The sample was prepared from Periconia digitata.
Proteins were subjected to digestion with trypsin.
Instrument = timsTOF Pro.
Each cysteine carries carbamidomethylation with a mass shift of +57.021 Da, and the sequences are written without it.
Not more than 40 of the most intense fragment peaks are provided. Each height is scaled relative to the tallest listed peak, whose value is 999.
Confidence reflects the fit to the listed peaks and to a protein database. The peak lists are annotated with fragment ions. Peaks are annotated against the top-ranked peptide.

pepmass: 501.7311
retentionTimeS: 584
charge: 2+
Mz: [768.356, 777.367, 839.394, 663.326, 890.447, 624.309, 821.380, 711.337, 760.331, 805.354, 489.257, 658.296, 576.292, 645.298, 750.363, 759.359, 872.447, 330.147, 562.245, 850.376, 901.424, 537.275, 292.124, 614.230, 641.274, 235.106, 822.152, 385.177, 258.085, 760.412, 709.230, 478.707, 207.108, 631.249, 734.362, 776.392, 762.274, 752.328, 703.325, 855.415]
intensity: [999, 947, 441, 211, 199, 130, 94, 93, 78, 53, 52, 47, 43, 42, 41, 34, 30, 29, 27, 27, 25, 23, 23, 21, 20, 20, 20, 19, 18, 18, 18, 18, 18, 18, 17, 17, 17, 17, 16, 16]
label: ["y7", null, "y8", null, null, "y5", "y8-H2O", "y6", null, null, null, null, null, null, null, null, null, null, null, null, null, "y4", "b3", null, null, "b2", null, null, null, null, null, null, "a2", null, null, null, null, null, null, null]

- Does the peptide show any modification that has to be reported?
  None.

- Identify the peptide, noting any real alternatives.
  YAGSSTNFR
Confidence in the match: 0.99
Likely also present: IINSSDVQK/2 at m/z 502.27, with y5 576.292, y6 663.326, y7 777.367, y8 890.447